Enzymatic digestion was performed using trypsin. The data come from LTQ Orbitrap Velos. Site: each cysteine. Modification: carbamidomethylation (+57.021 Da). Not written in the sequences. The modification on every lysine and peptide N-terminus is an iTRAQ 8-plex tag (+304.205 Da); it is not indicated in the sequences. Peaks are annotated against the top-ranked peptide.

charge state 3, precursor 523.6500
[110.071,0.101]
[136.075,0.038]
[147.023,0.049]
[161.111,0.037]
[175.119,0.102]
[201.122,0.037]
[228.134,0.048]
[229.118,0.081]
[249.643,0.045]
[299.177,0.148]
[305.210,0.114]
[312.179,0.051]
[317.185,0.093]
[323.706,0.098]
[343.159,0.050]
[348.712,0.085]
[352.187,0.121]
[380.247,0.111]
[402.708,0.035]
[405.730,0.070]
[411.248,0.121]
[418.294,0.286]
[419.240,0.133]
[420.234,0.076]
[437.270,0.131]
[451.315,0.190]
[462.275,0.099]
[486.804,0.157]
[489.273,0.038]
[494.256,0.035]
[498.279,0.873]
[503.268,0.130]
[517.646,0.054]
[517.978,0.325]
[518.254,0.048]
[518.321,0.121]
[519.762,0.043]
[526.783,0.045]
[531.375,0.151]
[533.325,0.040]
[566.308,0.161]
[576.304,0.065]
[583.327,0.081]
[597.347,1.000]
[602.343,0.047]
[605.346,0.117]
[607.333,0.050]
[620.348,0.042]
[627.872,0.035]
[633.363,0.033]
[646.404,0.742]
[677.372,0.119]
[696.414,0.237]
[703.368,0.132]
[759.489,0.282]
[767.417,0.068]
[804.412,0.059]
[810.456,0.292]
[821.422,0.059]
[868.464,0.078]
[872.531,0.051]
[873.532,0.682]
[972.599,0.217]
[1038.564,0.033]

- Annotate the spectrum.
  175.12: y1; 312.18: y2; 411.25: y3; 498.28: y4; 249.64: y4++; 597.35: y5; 299.18: y5++; 696.41: y6; 348.71: y6++; 810.46: y7; 405.73: y7++; 462.28: y8++; 1038.56: y9; 418.29: b1; 531.38: b2; 646.40: b3; 759.49: b4; 873.53: b5; 972.60: b6; 517.65: precursor-H2O+++; 517.98: precursor-NH3+++; 201.12: internal-LD-CO; 228.13: internal-LN; 229.12: internal-LD; 343.16: internal-DLN; 110.07: imm. H; 305.21: cleaved tag

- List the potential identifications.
  LLDLNVVSVHR
How sure: 0.99
Next best: n/a

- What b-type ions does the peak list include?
  b1, b2, b3, b4, b5 and b6.

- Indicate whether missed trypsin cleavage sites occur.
  The peptide contains none.